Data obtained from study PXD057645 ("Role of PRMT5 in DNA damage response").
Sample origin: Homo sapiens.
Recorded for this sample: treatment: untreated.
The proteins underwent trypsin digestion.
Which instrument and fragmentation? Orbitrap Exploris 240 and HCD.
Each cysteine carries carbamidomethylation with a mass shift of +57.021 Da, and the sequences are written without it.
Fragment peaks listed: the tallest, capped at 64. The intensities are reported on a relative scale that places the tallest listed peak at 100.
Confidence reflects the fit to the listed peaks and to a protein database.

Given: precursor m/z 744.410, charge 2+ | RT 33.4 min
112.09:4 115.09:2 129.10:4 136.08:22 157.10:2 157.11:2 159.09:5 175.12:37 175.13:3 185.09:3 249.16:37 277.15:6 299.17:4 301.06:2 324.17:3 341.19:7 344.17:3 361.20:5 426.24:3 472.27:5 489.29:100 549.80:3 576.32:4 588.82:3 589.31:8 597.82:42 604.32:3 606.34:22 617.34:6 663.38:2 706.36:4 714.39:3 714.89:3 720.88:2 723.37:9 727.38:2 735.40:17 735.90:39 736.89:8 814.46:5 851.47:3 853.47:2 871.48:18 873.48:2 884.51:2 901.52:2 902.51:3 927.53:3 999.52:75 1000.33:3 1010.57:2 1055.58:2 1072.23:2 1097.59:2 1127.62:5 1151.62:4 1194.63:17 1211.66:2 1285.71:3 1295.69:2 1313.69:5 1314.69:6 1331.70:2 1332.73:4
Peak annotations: 175.12: y1+ | 361.20: y2+ | 489.29: y3+ | 604.32: y4+ | 814.46: y6+ | 871.48: y7+ | 1211.66: y10+ | 606.34: y10++ | 277.15: b2+ | 617.34: b5+ | 999.52: b9+ | 1127.62: b10+ | 1313.69: b11+ | 157.11: y1-H2O+ | 344.17: y2-NH3+ | 472.27: y3-NH3+ | 853.47: y7-H2O+ | 1097.59: y9-NH3+ | 1194.63: y10-NH3+ | 597.82: y10-NH3++ | 1295.69: b11-H2O+ | 249.16: a2+ | 1285.71: a11+ | 735.40: precursor-H2O++ | 735.90: precursor-NH3++ | 157.10: internal-PS-CO | 185.09: internal-PS | 341.19: internal-PSR | 112.09: immonium R-NH3 | 136.08: immonium Y | 159.09: immonium W | 1314.69: b11+ 13C
First choice: YIPSRGPLDKWR (0.99)
Modified residues: none
Chemical formula: C69H106N20O17
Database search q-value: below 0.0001
Organism: Homo sapiens
Precursor neutral mass: 1486.805 Da
Stretches of unproven order: Y1-I2, P3-R5, P7-L8